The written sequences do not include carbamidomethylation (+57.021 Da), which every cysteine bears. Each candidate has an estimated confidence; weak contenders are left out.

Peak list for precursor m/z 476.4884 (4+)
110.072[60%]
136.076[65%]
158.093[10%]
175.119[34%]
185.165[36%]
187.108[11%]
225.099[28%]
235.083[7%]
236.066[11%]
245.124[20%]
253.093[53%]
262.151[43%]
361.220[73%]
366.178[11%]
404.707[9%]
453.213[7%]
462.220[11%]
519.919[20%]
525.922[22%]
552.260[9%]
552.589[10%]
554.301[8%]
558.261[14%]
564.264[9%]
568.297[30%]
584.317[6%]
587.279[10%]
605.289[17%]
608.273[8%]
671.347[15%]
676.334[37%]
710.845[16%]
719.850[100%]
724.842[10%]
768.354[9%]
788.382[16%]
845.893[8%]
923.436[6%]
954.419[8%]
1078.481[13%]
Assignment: VIDHSGARLGEYEDVSR
Match probability: 0.99
Modifications: none
Molecular formula: C80H127N25O29
Calculated mass: 1901.9232 Da
Mass error: +0.7 ppm
Share of listed intensity explained: 82%
Neutral mass: 1901.924 Da
Order not shown by the fragments: V1-I2, G6-L9, G10-E11, E13-D14
Annotated peaks:
110.072[60%] immonium H
136.076[65%] immonium Y
158.093[10%] y1-NH3
175.119[34%] y1
185.165[36%] a2
187.108[11%] int. VS
225.099[28%] int. HS
235.083[7%] ?
236.066[11%] ?
245.124[20%] y2-NH3
253.093[53%] int. DH
262.151[43%] y2
361.220[73%] y3
366.178[11%] int. IDH
404.707[9%] ?
453.213[7%] ?
462.220[11%] ?
519.919[20%] ?
525.922[22%] y14 3+
552.260[9%] ?
552.589[10%] ?
554.301[8%] ?
558.261[14%] ?
564.264[9%] y15 3+
568.297[30%] b11 2+
584.317[6%] ?
587.279[10%] y5-H2O
605.289[17%] y5
608.273[8%] ?
671.347[15%] ?
676.334[37%] y12 2+
710.845[16%] y13-H2O 2+
719.850[100%] y13 2+
724.842[10%] ?
768.354[9%] y6
788.382[16%] y14 2+
845.893[8%] y15 2+
923.436[6%] ?
954.419[8%] y8
1078.481[13%] ?

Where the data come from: Conditions of this sample: run type: standard. Dissociation method: HCD. Origin: chemical peptide synthesis.